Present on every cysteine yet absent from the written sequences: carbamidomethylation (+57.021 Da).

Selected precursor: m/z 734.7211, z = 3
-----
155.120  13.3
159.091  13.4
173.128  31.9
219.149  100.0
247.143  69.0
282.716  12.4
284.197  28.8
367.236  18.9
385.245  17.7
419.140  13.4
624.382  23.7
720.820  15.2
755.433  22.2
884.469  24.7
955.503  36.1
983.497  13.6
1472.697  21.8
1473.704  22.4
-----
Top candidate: FVIK(ac)TVSSEDVAEMHNILK
Probability correct: 90%
Modifications: acetylation on K4 | Elemental formula: C98H160N24O31S | Matched intensity: 80% | Bond coverage: 6 of 18 | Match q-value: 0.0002 | Protein: Phosphatidylinositol 5-phosphate 4-kinase type-2 beta (Pip4k2b, Q80XI4) | Protein positions: 147-165 | Organism: Mus musculus | Measured neutral mass: 2201.141 Da | Residues the ladder does not order: F1-V2, I3-V6, S7-V11, H15-K19
Fragment ions: y5 at 624.382 | y6 at 755.433 | y7 at 884.469 | y8 at 955.503 | y13 at 1472.697 | b2 at 247.143 | a2 at 219.149 | int IK(ac) at 284.197 | int IK(ac)T-H2O at 367.236 | int IK(ac)T at 385.245 | int SSED at 419.140 | y13 isotope at 1473.704

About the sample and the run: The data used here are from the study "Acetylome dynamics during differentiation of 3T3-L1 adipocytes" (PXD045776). The analysed material came from Mus musculus. Conditions of this sample: strain: 3T3-L1; material: differentiating adipocyte cells; extract: acetyl-lysine peptide immunoaffinity enrichment. The sample was digested using trypsin. The peptides were measured on Q Exactive HF.